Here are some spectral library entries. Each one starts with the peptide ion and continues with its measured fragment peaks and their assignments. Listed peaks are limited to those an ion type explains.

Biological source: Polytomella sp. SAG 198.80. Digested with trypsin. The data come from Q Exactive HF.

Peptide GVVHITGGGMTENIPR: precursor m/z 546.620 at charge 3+
110.072 (9%) [imm(H)] 129.102 (17%) [a2] 175.119 (26%) [y1] 255.145 (13%) [y2-NH3] 272.172 (34%) [y2]
393.225 (22%) [b4] 499.299 (79%) [y4] 506.309 (17%) [b5] 607.354 (10%) [b6] 610.332 (42%) [y5-H2O]
628.343 (74%) [y5] 646.376 (24%) [b7-H2O] 703.384 (12%) [b8-H2O] 712.371 (12%) [y6-NH3] 721.394 (9%) [b8]
729.391 (99%) [y6] 750.426 (9%) [a9] 778.425 (100%) [b9] 909.465 (26%) [b10]
Estimated probability: 99%

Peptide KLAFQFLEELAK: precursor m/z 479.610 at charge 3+
101.071 (3%) [imm(Q)] 102.055 (2%) [imm(E)] 120.081 (40%) [imm(F)] 129.102 (13%) [y1-H2O] 147.113 (10%) [y1]
201.124 (5%) [y2-NH3] 215.139 (5%) [int(LE-CO)] 218.150 (17%) [y2] 243.134 (7%) [int(LE)] 259.093 (11%) [int(EE)]
276.133 (9%) [int(FQ)] 313.224 (6%) [b3] 331.234 (12%) [y3] 347.172 (9%) [int(AFQ)] 372.177 (26%) [int(LEE)]
390.201 (8%) [int(FLE)] 443.212 (14%) [int(EELA)] 460.285 (52%) [b4] 571.314 (24%) [b5-NH3] 589.318 (100%) [y5]
702.399 (56%) [y6] 735.422 (53%) [b6] 849.461 (26%) [y7]
Estimated probability: 99%